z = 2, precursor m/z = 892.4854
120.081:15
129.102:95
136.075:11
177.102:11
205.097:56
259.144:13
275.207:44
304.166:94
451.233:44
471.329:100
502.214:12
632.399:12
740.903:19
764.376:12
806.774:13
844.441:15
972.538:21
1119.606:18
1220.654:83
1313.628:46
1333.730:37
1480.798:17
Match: GFVFITFKEEDPVKK, probability 0.99
Modified residues: none | Molecular formula: C86H130N18O23 | Precursor error: +0.3 ppm | Explained intensity: 92% | Measured neutral mass: 1782.956 Da
Peak assignments: 120.08 is Imm-F, 129.10 is y1-H2O, 177.10 is a2, 205.10 is b2, 275.21 is y2, 304.17 is b3, 451.23 is b4, 471.33 is y4, 502.21 is int KEED, 740.90 is y12^2, 844.44 is y7, 972.54 is y8, 1119.61 is y9, 1220.65 is y10, 1313.63 is b11, 1333.73 is y11, 1480.80 is y12

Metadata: Sample from Mus musculus. Conditions of this sample: strain: mHippoE-2; material: hippocampal cell line lysate; extract: RNA pulldown, streptavidin-agarose, biotin elution. The enzyme used for digestion was trypsin. The spectra were recorded on Q Exactive HF.